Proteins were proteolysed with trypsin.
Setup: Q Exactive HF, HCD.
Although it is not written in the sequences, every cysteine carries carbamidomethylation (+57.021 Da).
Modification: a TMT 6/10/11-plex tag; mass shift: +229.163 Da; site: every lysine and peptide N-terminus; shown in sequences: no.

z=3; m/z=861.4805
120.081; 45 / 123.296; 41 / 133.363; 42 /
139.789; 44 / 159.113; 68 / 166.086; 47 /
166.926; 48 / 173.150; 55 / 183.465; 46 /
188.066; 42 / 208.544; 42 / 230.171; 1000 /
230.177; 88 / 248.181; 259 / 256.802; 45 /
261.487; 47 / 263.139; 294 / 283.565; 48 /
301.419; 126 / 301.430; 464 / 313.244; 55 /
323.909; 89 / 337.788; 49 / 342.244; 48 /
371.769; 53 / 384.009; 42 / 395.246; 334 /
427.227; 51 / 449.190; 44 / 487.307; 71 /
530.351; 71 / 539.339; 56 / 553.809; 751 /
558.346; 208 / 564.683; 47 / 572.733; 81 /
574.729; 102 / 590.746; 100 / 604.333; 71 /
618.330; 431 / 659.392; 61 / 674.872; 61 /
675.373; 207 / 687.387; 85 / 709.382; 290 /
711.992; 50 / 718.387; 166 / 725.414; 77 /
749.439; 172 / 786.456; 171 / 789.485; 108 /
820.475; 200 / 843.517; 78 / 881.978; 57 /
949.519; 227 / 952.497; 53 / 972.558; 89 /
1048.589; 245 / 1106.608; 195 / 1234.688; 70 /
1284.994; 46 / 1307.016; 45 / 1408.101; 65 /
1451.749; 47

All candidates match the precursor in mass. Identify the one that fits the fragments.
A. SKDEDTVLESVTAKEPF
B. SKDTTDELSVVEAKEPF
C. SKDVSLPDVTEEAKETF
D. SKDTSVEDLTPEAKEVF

Candidate B.

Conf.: confident, 99%
Fragment annotation:
120.081 imm(F)
166.086 y1
230.171 intact tag
263.139 y2
395.246 b3^2
487.307 internal-KE
553.809 b6^2
558.346 internal-EAK
618.330 b7^2
674.872 b8^2
687.387 internal-EAKE
709.382 b9-H2O^2
718.387 b9^2
749.439 y4
789.485 b3
820.475 y5
881.978 b12^2
949.519 y6
1048.589 y7
1106.608 b6
1234.688 y9